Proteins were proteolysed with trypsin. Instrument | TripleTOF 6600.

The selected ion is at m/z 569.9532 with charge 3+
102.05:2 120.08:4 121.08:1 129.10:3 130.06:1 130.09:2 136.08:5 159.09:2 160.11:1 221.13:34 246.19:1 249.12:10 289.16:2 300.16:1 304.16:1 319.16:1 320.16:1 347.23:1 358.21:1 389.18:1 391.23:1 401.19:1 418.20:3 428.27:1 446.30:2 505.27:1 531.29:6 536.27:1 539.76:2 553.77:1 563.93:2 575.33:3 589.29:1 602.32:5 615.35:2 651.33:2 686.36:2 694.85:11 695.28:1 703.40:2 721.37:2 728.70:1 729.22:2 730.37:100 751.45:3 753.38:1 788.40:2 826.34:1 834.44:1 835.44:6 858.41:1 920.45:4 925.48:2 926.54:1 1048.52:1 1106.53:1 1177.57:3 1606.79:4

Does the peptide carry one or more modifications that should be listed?
No modifications to list.

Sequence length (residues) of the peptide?
Peptide length = 14 residues.

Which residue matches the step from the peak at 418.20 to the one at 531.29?
Observed difference: 113.09. Matching residue: leucine or isoleucine (L/I). Residue mass: 113.08.

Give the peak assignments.
immonium E = 102.05; immonium F = 120.08; immonium F isotope = 121.08; a2 = 221.13; b2 = 249.12; y2 = 289.16; b3 = 320.16; b4-H2O = 389.18; y3 = 418.20; y4 = 531.29; y13³⁺ = 536.27; b9²⁺ = 553.77; b10²⁺ = 589.29; y5 = 602.32; y10²⁺ = 651.33; y11²⁺ = 694.85; y12-H2O²⁺ = 721.37; y12²⁺ = 730.37; y6 = 788.40; b8 = 920.45; b9 = 1106.53; b10 = 1177.57; y13 = 1606.79

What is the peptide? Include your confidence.
TFASLRDEWAIENR
Confidence: 0.99